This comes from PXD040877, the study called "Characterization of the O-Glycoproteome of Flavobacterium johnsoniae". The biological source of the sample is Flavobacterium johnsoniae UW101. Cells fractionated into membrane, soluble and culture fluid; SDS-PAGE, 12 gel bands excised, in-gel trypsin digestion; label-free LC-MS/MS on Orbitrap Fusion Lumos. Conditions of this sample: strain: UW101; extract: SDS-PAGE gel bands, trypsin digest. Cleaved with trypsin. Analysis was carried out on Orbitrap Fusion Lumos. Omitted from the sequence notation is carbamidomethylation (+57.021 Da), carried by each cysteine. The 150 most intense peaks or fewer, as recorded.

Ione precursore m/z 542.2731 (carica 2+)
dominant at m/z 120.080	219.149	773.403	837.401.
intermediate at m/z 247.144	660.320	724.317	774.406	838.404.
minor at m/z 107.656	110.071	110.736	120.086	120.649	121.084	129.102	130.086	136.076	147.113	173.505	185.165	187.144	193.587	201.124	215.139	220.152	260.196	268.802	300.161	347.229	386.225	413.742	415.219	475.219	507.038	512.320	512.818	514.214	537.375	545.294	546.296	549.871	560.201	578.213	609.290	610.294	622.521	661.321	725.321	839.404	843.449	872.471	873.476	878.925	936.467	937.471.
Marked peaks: y1 +K = 147.113, y2 +L = 260.196, y3 +S = 347.229, y5 +M[Oxidation]D = 609.290, y6 +D = 724.317, y7 +I = 837.401, y8 +V = 936.467, b2 +FV = 247.144, y1-H2O = 129.102, y1-NH3 = 130.086, y5-CH4SO = 545.294, y6-CH4SO = 660.320, y7-CH4SO = 773.403, y8-CH4SO = 872.471, a2 = 219.149, int SL = 201.124, int VIDM[Oxidation] = 475.219, F immonium = 120.080, F immonium isotope = 121.084, a2 isotope = 220.152, y5-CH4SO isotope = 546.296, y5 isotope = 610.294, y6-CH4SO isotope = 661.321, y6 isotope = 725.321, y7-CH4SO isotope = 774.406, y7 isotope = 838.404, y7 2nd isotope = 839.404, y8-CH4SO isotope = 873.476, y8 isotope = 937.471
Match: FVIDM[Oxidation]DSLK 99%
Modified residues: oxidation on M5; Elemental formula: C48H78N10O16S; Calculated monoisotopic mass: 1082.5318 Da; Precursor mass error: -0.1 ppm; Bond coverage: 7 of 8; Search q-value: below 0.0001; From protein: Alcohol dehydrogenase GroES domain protein (Fjoh_3293, A5FER6); Organism: Flavobacterium johnsoniae